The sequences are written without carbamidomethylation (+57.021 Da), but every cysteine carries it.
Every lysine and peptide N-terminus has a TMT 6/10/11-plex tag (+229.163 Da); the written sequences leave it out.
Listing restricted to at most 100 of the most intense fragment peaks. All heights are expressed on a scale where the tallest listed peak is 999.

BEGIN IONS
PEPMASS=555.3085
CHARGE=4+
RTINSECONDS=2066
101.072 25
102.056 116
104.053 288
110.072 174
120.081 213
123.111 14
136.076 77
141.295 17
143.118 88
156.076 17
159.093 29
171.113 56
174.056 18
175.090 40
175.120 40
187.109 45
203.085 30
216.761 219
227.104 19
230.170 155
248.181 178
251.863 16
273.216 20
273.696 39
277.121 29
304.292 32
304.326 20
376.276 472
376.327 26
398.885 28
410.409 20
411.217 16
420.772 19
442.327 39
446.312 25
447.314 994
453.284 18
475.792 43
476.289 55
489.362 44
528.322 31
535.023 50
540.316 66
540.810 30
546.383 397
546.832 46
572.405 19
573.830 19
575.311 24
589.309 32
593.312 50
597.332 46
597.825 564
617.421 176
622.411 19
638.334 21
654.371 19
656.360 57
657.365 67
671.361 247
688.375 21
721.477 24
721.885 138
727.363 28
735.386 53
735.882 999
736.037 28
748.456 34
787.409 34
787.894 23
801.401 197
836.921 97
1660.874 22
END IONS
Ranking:
1. RVHVTQEDFEMAVAK (confident, 99%)
Mods: only the fixed ones | Calculated mass: 2217.1982 Da | Share of listed intensity explained: 75% | Bond coverage: 10 of 14 | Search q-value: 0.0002 | Source protein: 26S proteasome regulatory subunit 8 (Psmc5, P62198) | Organism: Rattus norvegicus
Peak labels: imm. Q at 101.072, imm. E at 102.056, imm. M at 104.053, imm. H at 110.072, imm. F at 120.081, internal AV-CO at 143.118, internal AV at 171.113, internal MA-CO at 175.090, internal MA at 203.085, cleaved tag at 230.170, y3++ at 273.696, internal FE at 277.121, y1+ at 376.276, b8+++ at 398.885, y2+ at 447.314, b6++ at 475.792, b7++ at 540.316, y3+ at 546.383, b8-NH3++ at 589.309, b8++ at 597.825, y4+ at 617.421, b9++ at 671.361, b4+ at 721.477, b10-NH3++ at 727.363, b10++ at 735.882, y5+ at 748.456, b11++ at 801.401, b12++ at 836.921

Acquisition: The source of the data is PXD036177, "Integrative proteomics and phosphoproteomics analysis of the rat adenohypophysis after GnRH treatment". The biological source of the sample is Rattus norvegicus. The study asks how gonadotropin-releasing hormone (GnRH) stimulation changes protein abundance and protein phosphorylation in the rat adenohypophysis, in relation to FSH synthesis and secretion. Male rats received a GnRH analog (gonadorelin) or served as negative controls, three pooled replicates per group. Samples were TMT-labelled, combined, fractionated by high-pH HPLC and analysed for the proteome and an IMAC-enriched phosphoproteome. Recorded for this sample: material: adenohypophysis; multiplexed conditions: negative control and GnRH (gonadorelin) treated. The digestion used trypsin. Fragmentation was carried out by HCD, with Q Exactive HF as the instrument.